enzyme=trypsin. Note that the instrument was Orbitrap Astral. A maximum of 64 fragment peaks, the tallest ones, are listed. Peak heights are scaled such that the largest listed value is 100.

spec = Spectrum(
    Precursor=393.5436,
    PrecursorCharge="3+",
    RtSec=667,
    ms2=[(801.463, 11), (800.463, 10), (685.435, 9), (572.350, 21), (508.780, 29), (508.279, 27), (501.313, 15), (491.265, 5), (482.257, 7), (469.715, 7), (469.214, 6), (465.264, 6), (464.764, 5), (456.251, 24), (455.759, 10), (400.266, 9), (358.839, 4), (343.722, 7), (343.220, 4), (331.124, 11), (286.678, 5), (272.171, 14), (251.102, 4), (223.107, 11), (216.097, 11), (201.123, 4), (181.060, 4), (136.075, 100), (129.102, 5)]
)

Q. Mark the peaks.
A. 272.171 [y2], 400.266 [y3], 501.313 [y4], 572.350 [y5], 286.678 [y5++], 685.435 [y6], 343.220 [y6++], 800.463 [y7], 464.764 [y8++], 508.279 [y9++], 251.102 [b2], 455.759 [y8-H2O++], 456.251 [y8-NH3++], 223.107 [a2], 216.097 [internal-SQ], 331.124 [internal-SQD], 136.075 [immonium Y], 465.264 [y8++ 13C], 508.780 [y9++ 13C]

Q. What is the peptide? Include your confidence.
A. YSQDLATKPR
Confidence: secure, 99%
Alternative assignments: nothing close